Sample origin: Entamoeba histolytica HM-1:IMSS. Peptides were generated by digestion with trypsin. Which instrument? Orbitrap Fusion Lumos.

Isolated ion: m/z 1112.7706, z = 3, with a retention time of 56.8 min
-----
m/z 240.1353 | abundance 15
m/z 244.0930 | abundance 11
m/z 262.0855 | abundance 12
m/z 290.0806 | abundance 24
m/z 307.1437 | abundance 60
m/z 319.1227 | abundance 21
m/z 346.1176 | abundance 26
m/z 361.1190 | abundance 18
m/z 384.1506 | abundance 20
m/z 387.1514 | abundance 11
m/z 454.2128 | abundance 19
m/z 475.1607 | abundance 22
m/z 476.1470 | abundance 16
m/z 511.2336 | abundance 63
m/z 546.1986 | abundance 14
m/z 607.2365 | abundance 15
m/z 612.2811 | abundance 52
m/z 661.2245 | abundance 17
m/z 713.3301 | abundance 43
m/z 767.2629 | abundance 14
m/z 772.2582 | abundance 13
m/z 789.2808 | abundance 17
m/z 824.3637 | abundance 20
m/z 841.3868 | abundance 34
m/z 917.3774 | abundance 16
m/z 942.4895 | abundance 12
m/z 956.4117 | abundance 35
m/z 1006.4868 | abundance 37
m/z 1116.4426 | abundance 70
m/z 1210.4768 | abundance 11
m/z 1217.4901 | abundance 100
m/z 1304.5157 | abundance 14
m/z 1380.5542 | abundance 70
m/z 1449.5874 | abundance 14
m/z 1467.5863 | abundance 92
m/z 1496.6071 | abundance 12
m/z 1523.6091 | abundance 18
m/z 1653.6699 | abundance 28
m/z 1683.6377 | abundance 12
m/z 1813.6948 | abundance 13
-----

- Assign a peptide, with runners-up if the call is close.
  - ANC[+57.0215]EADQKPSSDGYC[+57.0215]WSYTC[+57.0215]DQTTGFC[+57.0215]K, 99%

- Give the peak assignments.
  244.0930 DQ internal, 262.0855 TC[+57.0215] internal, 290.0806 C[+57.0215]E internal, 307.1437 y2, 346.1176 b3, 361.1190 C[+57.0215]EA internal, 387.1514 PSSD internal, 454.2128 y3, 475.1607 b4, 476.1470 C[+57.0215]EAD internal, 511.2336 y4, 546.1986 b5, 607.2365 PSSDGY internal, 612.2811 y5, 661.2245 b6, 713.3301 y6, 772.2582 b7-17, 789.2808 b7, 824.3637 y7-17, 841.3868 y7, 917.3774 b8, 956.4117 y8, 1116.4426 y9, 1210.4768 y20^2, 1217.4901 y10, 1380.5542 y11, 1449.5874 y12-18, 1467.5863 y12, 1523.6091 b14, 1653.6699 y13, 1683.6377 b15, 1813.6948 y14